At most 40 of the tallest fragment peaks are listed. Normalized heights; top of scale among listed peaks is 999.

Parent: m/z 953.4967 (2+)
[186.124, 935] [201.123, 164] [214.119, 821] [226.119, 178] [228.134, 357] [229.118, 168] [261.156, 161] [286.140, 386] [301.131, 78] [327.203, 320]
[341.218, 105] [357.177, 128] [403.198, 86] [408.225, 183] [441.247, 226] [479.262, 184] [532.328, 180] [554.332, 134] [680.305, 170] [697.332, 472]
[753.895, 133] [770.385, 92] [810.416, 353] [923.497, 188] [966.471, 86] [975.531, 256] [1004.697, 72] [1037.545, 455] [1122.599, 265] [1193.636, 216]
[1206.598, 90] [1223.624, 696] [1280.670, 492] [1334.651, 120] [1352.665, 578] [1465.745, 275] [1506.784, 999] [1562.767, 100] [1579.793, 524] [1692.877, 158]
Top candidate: NVINLEWNLIW(diox)AFNK
Estimated probability: 0.90
Mods: dioxidation on W11; Chemical formula: C90H132N22O24; Theoretical neutral mass: 1904.9785 Da; Bond coverage: 12 of 14; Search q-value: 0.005; Protein: Glutamate--tRNA ligase, cytoplasmic (GUS1, P46655); Residues: 488-502; Organism: Saccharomyces cerevisiae
Marked peaks: 186.124 a2, 214.119 b2, 1223.624 y9, 1352.665 y10, 1579.793 y12, 697.332 y5, 1037.545 y8, 228.134 IN internal, 810.416 y6, 327.203 b3, 1465.745 y11, 441.247 b4, 923.497 y7, 479.262 y4, 408.225 y3, 680.305 y5-NH3, 261.156 y2, 1692.877 y13, 554.332 b5, 357.177 NLE internal, 1334.651 y10-H2O, 341.218 INL internal, 1562.767 y12-NH3, 1206.598 y9-NH3, 966.471 b8-NH3, 403.198 IW(diox)A internal, 301.131 WN internal

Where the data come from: Species: Saccharomyces cerevisiae. The sample: material: affinity pull-down eluate. For digestion, trypsin was used. Spectra were acquired on Orbitrap Fusion Lumos. These are deconvoluted peaks, so an ion of higher charge, the precursor included, can appear at its 1+ m/z.